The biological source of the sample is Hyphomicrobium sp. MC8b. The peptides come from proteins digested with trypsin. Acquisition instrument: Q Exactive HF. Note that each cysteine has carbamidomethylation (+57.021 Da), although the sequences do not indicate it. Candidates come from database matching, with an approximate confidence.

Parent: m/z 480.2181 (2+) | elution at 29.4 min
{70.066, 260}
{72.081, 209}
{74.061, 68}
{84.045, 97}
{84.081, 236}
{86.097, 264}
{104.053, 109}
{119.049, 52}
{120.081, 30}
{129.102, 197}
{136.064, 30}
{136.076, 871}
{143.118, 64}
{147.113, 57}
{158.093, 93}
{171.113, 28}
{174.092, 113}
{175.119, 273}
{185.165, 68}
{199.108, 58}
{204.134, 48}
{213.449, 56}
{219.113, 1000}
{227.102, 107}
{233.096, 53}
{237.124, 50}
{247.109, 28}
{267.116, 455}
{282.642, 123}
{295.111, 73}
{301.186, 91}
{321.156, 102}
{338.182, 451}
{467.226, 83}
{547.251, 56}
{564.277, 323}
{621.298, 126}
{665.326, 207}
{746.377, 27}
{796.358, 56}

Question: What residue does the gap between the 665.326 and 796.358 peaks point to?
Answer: The gap amounts to 131.032; the matching residue is methionine (M) at residue mass 131.040.

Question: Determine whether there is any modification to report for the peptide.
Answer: No reportable modification.

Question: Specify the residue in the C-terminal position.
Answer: Arginine, R.

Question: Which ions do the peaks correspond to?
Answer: 175.119 = y1 | 338.182 = y2 | 467.226 = y3 | 564.277 = y4 | 282.642 = y4^2 | 665.326 = y5 | 796.358 = y6 | 295.111 = b2 | 158.093 = y1-17 | 321.156 = y2-17 | 547.251 = y4-17 | 267.116 = a2 | 171.113 = int. TP-28 | 199.108 = int. TP | 227.102 = int. PE | 233.096 = int. MT | 70.066 = imm(P) | 74.061 = imm(T) | 84.045 = imm(E-18) | 104.053 = imm(M) | 136.076 = imm(Y)

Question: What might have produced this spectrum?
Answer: YMTPEYR
Confidence in the match: near certain, 99%
Other contenders: none